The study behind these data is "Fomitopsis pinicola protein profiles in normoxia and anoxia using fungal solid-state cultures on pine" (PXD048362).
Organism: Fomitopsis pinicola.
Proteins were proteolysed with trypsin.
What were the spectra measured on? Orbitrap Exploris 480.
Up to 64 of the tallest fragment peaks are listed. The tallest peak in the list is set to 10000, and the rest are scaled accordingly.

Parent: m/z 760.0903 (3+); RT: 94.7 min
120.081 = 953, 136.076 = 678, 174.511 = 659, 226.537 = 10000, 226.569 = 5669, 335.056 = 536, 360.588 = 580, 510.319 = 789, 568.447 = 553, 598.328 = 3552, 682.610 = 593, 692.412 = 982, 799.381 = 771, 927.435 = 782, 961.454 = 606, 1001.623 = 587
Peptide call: RPIPLDLLTLANFTDPPTQR
Confidence: weak, 60%
Observed mass: 2277.249 Da
Peaks accounted for: 120.081 is imm(F), 510.319 is b9++, 598.328 is y5, 692.412 is b6, 1001.623 is b9-H2O